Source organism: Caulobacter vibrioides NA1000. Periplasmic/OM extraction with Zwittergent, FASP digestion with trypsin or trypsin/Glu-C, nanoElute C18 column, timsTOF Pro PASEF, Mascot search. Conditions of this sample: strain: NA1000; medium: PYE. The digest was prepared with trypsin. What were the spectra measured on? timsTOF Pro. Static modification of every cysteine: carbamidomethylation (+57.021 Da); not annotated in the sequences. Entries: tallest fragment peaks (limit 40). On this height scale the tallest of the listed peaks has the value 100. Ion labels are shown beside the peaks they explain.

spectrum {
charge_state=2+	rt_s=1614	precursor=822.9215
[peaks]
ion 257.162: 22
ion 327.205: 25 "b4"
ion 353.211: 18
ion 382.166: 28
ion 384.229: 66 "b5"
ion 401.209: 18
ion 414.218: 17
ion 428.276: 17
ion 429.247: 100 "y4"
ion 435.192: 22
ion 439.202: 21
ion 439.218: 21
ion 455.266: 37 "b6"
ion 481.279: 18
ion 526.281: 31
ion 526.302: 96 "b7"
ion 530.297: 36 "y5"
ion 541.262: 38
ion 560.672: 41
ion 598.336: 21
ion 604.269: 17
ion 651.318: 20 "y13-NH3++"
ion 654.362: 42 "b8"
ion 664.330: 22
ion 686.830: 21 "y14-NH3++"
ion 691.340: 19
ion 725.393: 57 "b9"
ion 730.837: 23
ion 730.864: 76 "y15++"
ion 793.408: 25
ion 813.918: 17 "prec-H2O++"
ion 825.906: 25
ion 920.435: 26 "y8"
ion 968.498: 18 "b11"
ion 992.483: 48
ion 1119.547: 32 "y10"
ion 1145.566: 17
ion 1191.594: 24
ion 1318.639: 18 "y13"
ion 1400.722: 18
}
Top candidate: ALAAGAAQAQDFTPNAK, 99%
Molecular formula: C71H113N21O24
Error: +1.0 ppm
Intensity explained: 55%
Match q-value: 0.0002
Peptide ends: one end was not made by the enzyme
Order taken from the database: A1-L2, Q10-D11, P14-K17